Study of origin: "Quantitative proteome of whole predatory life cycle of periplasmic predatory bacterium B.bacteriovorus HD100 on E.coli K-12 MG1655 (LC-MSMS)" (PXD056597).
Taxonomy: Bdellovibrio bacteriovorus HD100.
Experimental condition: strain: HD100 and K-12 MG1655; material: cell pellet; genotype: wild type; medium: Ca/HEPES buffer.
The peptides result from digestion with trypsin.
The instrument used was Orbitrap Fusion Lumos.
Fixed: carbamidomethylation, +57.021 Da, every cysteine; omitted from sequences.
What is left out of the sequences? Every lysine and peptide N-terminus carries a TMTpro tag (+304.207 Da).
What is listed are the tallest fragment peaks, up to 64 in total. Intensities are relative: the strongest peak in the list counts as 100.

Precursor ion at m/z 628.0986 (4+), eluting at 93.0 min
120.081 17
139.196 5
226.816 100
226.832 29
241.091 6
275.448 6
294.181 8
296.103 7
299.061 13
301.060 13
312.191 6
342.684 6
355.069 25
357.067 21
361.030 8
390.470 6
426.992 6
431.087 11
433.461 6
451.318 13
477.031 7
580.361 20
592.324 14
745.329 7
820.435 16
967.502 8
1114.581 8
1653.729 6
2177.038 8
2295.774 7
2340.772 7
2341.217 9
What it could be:
  ASELDFFPLTVEYIEK: 0.90
Calculated monoisotopic mass: 2508.3649 Da
Precursor mass error: +0.2 ppm
Backbone bonds with an ion: 6 of 15
Source protein: Polyribonucleotide nucleotidyltransferase (pnp, Q6MMS2)
Location: 48-63
Species: Bdellovibrio bacteriovorus
Observed mass: 2508.365 Da
Order not fixed by the main ion series: A1-E3, L4-D5, P8-I14
Fragment assignments: y1 = 451.318, y2 = 580.361, b3 = 592.324, b5 = 820.435, b6 = 967.502, b7 = 1114.581, PLT-H2O internal = 294.181, PLT internal = 312.191, F immonium = 120.081